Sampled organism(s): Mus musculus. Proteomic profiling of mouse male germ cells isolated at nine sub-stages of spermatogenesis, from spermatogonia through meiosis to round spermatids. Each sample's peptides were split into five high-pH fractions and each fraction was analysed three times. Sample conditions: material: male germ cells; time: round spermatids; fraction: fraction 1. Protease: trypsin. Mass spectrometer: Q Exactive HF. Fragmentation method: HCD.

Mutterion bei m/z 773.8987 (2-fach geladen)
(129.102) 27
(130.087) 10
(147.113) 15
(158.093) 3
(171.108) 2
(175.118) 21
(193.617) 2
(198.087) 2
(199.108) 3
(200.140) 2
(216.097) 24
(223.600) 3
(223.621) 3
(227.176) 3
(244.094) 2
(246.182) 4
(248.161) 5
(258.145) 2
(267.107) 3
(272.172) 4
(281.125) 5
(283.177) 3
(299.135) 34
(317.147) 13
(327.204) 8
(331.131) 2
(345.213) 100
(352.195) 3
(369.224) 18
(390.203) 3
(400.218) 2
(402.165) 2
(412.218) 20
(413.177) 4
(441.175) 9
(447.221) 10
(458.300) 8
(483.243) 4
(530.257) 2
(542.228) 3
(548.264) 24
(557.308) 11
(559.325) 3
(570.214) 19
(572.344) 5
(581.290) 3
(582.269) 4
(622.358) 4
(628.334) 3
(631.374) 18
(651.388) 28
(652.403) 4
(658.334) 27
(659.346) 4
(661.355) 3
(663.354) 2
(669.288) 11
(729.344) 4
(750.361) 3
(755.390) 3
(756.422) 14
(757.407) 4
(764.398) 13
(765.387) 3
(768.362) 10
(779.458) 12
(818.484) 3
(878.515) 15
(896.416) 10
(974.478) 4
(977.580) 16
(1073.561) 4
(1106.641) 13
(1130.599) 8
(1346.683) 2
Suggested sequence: TSDHEVVQPGKPPR
Match probability: 99%
Next best: none
PTMs: none | Chemical formula: C66H107N21O22 | Monoisotopic mass: 1545.7900 Da | Precursor error: -4.6 ppm | Bonds covered: 9 of 13 | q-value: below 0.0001 | Species: Mus musculus
Peak identities: y1 +R = 175.118 | y2 +P = 272.172 | y3 +P = 369.224 | y6 +PGK = 651.388 | y7 +Q = 779.458 | y8 +V = 878.515 | y9 +V = 977.580 | y10 +E = 1106.641 | y11++ +H = 622.358 | b4 = 441.175 | b5 +E = 570.214 | b6 +V = 669.288 | b7 +V = 768.362 | b8 +Q = 896.416 | y1-NH3 = 158.093 | y3-NH3 = 352.195 | b11-NH3++ = 581.290 | a4 = 413.177 | prec-NH3++ = 765.387 | internal-PGK = 283.177 | internal-VVQ = 327.204